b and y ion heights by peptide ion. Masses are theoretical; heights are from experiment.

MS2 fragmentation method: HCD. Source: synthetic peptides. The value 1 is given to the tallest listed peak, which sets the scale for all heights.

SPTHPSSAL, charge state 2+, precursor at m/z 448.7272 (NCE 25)
132.10/0.87 = y1
185.09/0.08 = b2
203.14/0.23 = y2
260.63/0.01 = b5^2+
286.14/0.01 = b3
290.17/0.03 = y3
304.15/0.04 = b6^2+
347.66/0.09 = b7^2+
377.20/0.02 = y4
383.18/0.30 = b8^2+
405.21/0.24 = y8^2+
423.20/0.26 = b4
474.26/0.21 = y5
520.25/0.03 = b5
607.28/0.08 = b6
611.31/0.02 = y6
694.32/0.30 = b7
712.36/0.15 = y7
765.35/1.00 = b8
809.42/0.04 = y8

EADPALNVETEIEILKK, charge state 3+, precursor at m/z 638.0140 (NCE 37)
147.11/0.51 = y1
201.09/0.26 = b2
251.19/0.02 = y4^2+
275.21/0.91 = y2
316.11/0.12 = b3
372.25/0.09 = y6^2+
388.29/0.90 = y3
436.78/0.04 = y7^2+
484.20/0.18 = b5
487.30/0.14 = y8^2+
501.38/0.75 = y4
551.82/0.08 = y9^2+
597.29/0.15 = b6
601.36/0.12 = y10^2+
630.42/0.93 = y5
658.38/0.15 = y11^2+
711.33/0.23 = b7
714.92/0.12 = y12^2+
743.50/0.73 = y6
750.44/0.06 = y13^2+
798.96/0.16 = y14^2+
810.40/0.09 = b8
872.55/0.42 = y7
883.46/0.05 = b16^2+
973.59/1.00 = y8
1102.64/0.94 = y9
1201.70/0.35 = y10
1315.75/0.35 = y11
1428.83/0.09 = y12
1499.87/0.07 = y13

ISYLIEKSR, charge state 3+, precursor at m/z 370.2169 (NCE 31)
175.12/0.18 = y1
201.12/0.06 = b2
262.15/0.11 = y2
316.69/0.15 = y5^2+
364.19/0.27 = b3
373.23/0.37 = y6^2+
390.25/0.26 = y3
454.76/0.19 = y7^2+
477.27/0.03 = b4
498.28/0.30 = y8^2+
519.29/0.72 = y4
632.37/1.00 = y5
745.46/0.71 = y6

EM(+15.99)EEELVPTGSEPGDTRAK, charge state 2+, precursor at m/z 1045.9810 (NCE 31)
277.09/0.05 = b2
374.25/0.01 = y3
406.13/0.06 = b3
475.30/0.20 = y4
535.17/0.06 = b4
608.30/0.03 = y12^2+
657.84/0.01 = y13^2+
664.21/0.08 = b5
744.40/0.16 = y7
777.30/0.15 = b6
873.44/0.02 = y8
876.37/0.11 = b7
907.94/0.02 = y17^2+
960.47/0.02 = y9
1017.50/0.04 = y10
1118.54/0.02 = y11
1215.60/1.00 = y12
1314.66/0.09 = y13
1427.75/0.03 = y14
1556.79/0.01 = y15

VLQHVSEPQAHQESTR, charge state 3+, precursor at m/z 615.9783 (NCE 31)
175.12/0.04 = y1
213.16/0.13 = b2
341.22/0.11 = b3
363.20/0.12 = y3
379.18/0.23 = y6^2+
414.70/0.05 = y7^2+
478.28/0.19 = b4
492.24/0.17 = y4
527.26/1.00 = y9^2+
577.35/0.22 = b5
613.82/0.03 = b11^2+
620.30/0.40 = y5
635.29/0.55 = y11^2+
677.85/0.04 = b12^2+
684.83/0.53 = y12^2+
753.36/0.67 = y13^2+
757.36/0.30 = y6
793.42/0.15 = b7
817.39/0.04 = y14^2+
828.40/0.25 = y7
1018.53/0.04 = b9
1053.51/0.26 = y9
1089.57/0.09 = b10
1269.58/0.19 = y11

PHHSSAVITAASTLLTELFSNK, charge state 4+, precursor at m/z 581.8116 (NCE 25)
147.11/0.07 = y1
261.16/0.19 = y2
348.19/0.31 = y3
415.22/0.33 = b8^2+
419.72/0.21 = y7^2+
458.58/0.06 = b14^3+
465.74/0.16 = b9^2+
476.26/0.14 = y8^2+
495.26/0.50 = y4
496.27/0.14 = b15^3+
501.26/0.35 = b10^2+
529.95/0.06 = b16^3+
536.78/0.31 = b11^2+
580.30/0.15 = b12^2+
608.34/0.49 = y5
630.82/0.34 = b13^2+
687.36/0.67 = b14^2+
737.38/0.48 = y6
743.90/0.22 = b15^2+
794.43/0.08 = b16^2+
829.43/0.09 = b8
838.43/1.00 = y7
858.95/0.18 = b17^2+
933.51/0.07 = y18^2+
951.51/0.47 = y8
1064.60/0.07 = y9